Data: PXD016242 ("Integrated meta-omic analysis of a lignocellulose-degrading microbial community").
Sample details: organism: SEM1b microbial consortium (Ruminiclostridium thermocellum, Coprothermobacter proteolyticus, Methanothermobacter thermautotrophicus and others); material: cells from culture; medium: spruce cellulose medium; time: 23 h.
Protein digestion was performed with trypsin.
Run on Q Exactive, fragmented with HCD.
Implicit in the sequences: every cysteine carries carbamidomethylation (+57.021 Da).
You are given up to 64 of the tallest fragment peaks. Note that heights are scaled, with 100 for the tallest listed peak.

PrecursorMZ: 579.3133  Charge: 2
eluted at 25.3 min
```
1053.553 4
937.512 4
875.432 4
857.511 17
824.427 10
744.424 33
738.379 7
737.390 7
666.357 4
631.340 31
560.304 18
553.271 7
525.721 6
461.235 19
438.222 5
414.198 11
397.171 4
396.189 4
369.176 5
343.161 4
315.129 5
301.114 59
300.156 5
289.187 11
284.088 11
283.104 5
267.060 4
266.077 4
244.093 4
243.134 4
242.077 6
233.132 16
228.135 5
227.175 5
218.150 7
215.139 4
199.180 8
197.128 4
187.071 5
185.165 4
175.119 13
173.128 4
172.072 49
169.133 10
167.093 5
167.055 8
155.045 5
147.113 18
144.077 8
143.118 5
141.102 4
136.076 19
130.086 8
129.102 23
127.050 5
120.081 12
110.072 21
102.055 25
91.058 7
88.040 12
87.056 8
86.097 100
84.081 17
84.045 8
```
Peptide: NGEILAVGDAAK, 99%
Mods: none
Molecular formula: C49H84N14O18
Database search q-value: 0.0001
Protein match: Cell shape-determining protein MreB (mreB, A3DBK0)
Location: 40-51
Species: Acetivibrio thermocellus
Measured neutral mass: 1156.612 Da
Residues the ladder does not order: N1-G2, G8-D9
Assignments: {"86.10": "immonium L/I", "301.11": "b3+", "172.07": "b2+", "744.42": "y8+", "631.34": "y7+", "102.06": "immonium E", "129.10": "y1-H2O+", "461.24": "y5+", "560.30": "y6+", "147.11": "y1+", "84.08": "immonium K-NH3", "857.51": "y9+", "88.04": "immonium D", "289.19": "y3+", "284.09": "b3-NH3+", "414.20": "b4+", "87.06": "a1+", "84.05": "immonium E-H2O", "199.18": "internal IL-CO", "130.09": "y1-NH3+", "144.08": "a2+", "218.15": "y2+", "155.05": "b2-NH3+", "283.10": "b3-H2O+", "228.14": "internal AVG", "187.07": "internal GE", "315.13": "internal GDAA", "227.18": "internal IL", "300.16": "internal GEI", "397.17": "b4-NH3+", "215.14": "internal EI-CO", "343.16": "internal AVGD", "243.13": "internal EI", "396.19": "b4-H2O+", "244.09": "internal GDA"}